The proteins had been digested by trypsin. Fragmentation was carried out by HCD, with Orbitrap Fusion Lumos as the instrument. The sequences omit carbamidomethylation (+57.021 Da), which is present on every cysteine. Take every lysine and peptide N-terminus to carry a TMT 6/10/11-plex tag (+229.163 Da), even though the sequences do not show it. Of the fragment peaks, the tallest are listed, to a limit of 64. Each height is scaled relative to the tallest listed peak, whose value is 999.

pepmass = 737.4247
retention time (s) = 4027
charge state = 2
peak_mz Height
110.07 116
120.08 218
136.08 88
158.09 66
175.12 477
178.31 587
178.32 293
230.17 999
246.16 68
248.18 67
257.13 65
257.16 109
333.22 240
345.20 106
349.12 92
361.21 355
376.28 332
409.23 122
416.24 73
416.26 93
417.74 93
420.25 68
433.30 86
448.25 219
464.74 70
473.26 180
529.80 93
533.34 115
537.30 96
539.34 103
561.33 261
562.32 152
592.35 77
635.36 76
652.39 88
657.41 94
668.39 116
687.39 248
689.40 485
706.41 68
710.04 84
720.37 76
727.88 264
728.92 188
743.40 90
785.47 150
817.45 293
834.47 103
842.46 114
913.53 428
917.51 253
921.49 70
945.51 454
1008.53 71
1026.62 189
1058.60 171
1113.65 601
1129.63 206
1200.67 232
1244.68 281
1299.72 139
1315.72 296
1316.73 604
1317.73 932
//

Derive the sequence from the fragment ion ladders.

Taking the precursor at m/z 737.4247 with its charge of 2+, we get a neutral mass of 1472.835 Da.

y series read C-terminus first; origin at water plus a proton (19.018):
y1 175.12: +156.10 = R
y ion 416.26: +241.14 = possibly L/I + Q
y ion 657.41: +241.15 = possibly L/I + Q
y ion 785.47: +128.06 = Q
y ion 913.53: +128.06 = Q
y ion 1026.62: +113.09 = L/I
y ion 1113.65: +87.03 = S
Last y ion to whole peptide (MH+): 360.19 = M with the terminal +229.16

b ladder as read from the N-terminus, with a proton (1.007) as the base:
b1 361.21: +360.20 = M with the terminal +229.16
b2 448.25: +87.04 = S
b3 561.33: +113.08 = L/I
b4 689.40: +128.07 = Q
b5 817.45: +128.05 = Q
b6 945.51: +128.06 = Q
b7 1058.60: +113.09 = L/I
b8 1129.63: +71.03 = A
b9 1200.67: +71.04 = A
From the last b ion to the whole peptide (MH+, less water): 255.16 = possibly R + V

b 1200.67 plus y 175.12 differs from the neutral mass plus two protons by 99.06 = V

We match the spectrum to MSIQQQIAAVR, calculated mass 1472.834 Da. The ladders do not distinguish L from I.

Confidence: 99%
Peaks accounted for: y1-NH3 158.09 | y1 175.12 | cleaved tag 230.17 | int QQ 257.13 | y2-NH3 257.16 | a1 333.22 | b1 361.21 | y4 416.26 | a2 420.25 | b2 448.25 | a3 533.34 | b3 561.33 | y6 657.41 | b4 689.40 | precursor-NH3^2 728.92 | y7 785.47 | b5 817.45 | y8 913.53 | b6 945.51 | y9 1026.62 | b7 1058.60 | y10 1113.65 | b8 1129.63 | b9 1200.67